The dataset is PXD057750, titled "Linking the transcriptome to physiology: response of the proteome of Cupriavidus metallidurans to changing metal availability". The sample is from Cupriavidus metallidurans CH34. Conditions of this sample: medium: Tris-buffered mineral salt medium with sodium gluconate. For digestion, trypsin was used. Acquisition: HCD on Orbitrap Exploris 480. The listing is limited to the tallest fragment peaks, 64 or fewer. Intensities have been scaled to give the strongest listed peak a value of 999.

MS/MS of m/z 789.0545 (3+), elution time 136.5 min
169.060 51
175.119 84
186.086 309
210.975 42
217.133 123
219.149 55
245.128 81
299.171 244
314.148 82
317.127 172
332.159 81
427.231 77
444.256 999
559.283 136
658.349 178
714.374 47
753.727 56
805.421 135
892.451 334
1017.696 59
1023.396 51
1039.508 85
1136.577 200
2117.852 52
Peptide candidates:
- GQLVC(+57.02)GVLGTDEPFSFVDPATR	99%
Chemical formula: C104H161N27O34S; Monoisotopic mass: 2364.1420 Da; From protein: Amino-acid-binding periplasmic abc transporter protein (Rmet_0690, Q1LQK0); Taxon: Cupriavidus metallidurans; Neutral mass: 2364.142 Da; Residues whose order the peaks leave open: G1-Q2, V4-E12, P19-T21
Marked peaks: b2-17 (169.060), y1 (175.119), b2 (186.086), PF-28 internal (217.133), PF internal (245.128), b3 (299.171), PFS-18 internal (314.148), VC(+57.02)G internal (317.127), PFS internal (332.159), y4-17 (427.231), y4 (444.256), y5 (559.283), y6 (658.349), y7 (805.421), y8 (892.451), y9 (1039.508), y10 (1136.577)